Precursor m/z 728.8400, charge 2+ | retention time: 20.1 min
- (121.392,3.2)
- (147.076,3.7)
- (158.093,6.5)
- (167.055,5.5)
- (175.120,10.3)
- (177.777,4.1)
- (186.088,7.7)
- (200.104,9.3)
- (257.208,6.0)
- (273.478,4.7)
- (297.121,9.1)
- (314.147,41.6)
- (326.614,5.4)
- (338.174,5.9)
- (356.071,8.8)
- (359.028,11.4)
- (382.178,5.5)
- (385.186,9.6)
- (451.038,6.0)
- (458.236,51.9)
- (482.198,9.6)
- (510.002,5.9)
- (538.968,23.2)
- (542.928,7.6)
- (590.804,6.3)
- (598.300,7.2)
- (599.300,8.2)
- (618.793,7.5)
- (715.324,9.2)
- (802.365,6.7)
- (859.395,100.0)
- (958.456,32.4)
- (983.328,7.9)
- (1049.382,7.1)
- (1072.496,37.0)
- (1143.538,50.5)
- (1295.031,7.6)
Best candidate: NAQANVGSQEPADR
Estimated probability: 90%
PTMs: none; Monoisotopic mass: 1455.6702 Da; Mass error: -3.3 ppm; Cleavages seen: 9 of 13; Precursor neutral mass: 1455.665 Da; Stretches of unproven order: N1-A2, Q9-E10, P11-D13
Peak labels: 158.093 a2 | 175.120 y1 | 186.088 b2 | 200.104 int(AQ) | 297.121 b3-NH3 | 314.147 b3 | 385.186 b4 | 458.236 y4 | 482.198 b5-NH3 | 598.300 b6 | 715.324 y6 | 802.365 y7 | 859.395 y8 | 958.456 y9 | 1072.496 y10 | 1143.538 y11

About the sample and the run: Taxonomy: Homo sapiens. Note that fragmentation was by HCD.